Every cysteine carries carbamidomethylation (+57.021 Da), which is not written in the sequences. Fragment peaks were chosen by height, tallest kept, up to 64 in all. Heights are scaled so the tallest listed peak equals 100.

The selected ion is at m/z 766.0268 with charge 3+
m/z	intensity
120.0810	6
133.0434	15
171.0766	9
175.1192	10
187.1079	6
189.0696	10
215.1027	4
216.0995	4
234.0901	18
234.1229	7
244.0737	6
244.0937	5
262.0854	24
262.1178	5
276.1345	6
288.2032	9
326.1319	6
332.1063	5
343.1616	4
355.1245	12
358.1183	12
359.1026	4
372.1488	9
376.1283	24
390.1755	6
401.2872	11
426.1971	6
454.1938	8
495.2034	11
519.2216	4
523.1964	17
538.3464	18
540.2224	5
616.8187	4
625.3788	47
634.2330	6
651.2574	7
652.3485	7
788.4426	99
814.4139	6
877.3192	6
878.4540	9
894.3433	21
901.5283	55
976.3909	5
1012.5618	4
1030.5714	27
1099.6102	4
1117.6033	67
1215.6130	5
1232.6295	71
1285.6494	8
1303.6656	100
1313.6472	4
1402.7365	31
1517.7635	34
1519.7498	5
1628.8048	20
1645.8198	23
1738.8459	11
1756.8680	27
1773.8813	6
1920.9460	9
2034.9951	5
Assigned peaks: {"y1": 175.1192, "y2": 288.2032, "y3": 401.2872, "y4": 538.3464, "y5": 625.3788, "y6": 788.4426, "y7": 901.5283, "y8": 1030.5714, "y9": 1117.6033, "y10": 1232.6295, "y10^2+": 616.8187, "y11": 1303.6656, "y12": 1402.7365, "y13": 1517.7635, "y14": 1645.8198, "y15": 1773.8813, "y16": 1920.9460, "y17": 2034.9951, "b2": 262.0854, "b3": 376.1283, "b4": 523.1964, "b5": 651.2574, "b7": 894.3433, "y8-H2O": 1012.5618, "y10-NH3": 1215.6130, "y11-H2O": 1285.6494, "y14-NH3": 1628.8048, "y14-H2O^2+": 814.4139, "y15-NH3": 1756.8680, "b2-H2O": 244.0737, "b3-H2O": 358.1183, "b3-NH3": 359.1026, "b5-NH3": 634.2330, "b7-NH3": 877.3192, "b8-NH3": 976.3909, "a1": 133.0434, "a2": 234.0901, "a4": 495.2034, "internal DV-CO": 187.1079, "internal DV": 215.1027, "internal TN": 216.0995, "internal NF-CO": 234.1229, "internal QD": 244.0937, "internal NF": 262.1178, "internal FQ": 276.1345, "internal QDV": 343.1616, "internal NFQ": 390.1755, "internal FQQD": 519.2216, "Imm-F": 120.0810}
Peptide matches:
* CTNFQQDVADSEIYSHLLR 0.99
Modifications: only the fixed ones | Intensity explained: 90% | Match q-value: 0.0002 | From protein: Plastin-3 (LOC113498282, A0A7E5W093) | Protein positions: 299-317 | Species: Trichoplusia ni | Stretches of unproven order: C1-T2

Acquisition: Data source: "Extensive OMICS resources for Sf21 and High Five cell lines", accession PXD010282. Organisms in this study: Spodoptera frugiperda and Trichoplusia ni. Sample details: strain: High Five; material: cells; extract: tryptic peptides, high pH reversed-phase prefractionated; method: MaxQuant Andromeda peak list, HCD FTMS. Cleavage enzyme: trypsin. Fragment m/z values are singly charged equivalents where a charge could be assigned, and as recorded otherwise.